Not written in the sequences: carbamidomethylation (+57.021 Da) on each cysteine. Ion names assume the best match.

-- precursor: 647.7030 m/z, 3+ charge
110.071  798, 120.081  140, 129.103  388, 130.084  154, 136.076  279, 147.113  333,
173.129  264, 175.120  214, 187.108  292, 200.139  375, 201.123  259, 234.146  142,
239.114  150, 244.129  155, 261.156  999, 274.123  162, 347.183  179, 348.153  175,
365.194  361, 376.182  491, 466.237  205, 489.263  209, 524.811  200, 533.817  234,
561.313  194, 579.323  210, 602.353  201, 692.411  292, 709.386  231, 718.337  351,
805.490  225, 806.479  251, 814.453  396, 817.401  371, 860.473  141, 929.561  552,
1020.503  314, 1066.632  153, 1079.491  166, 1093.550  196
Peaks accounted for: [(110.071, "imm H"), (814.453, "y14++"), (173.129, "a2"), (201.123, "b2"), (709.386, "y12++"), (175.120, "y1")]
Call: SLLPIVVEHVTSHTRPR
Confidence: strong
PTMs: none
Formula: C86H145N27O24
Mass error: -4.3 ppm
Protein match: MYB binding protein 1a (MYBBP1A, E1BKX3)
Position in protein: 1022-1038
Protein's organism: Bos taurus
Precursor neutral mass: 1940.087 Da
Order taken from the database: S1-L2, P4-I5, V6-P16

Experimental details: This sample is of Bos taurus origin. Sample conditions: strain: Holstein; material: rumen epithelium. Digestion: trypsin. For these measurements the instrument was Q Exactive HF and fragmentation was done by HCD.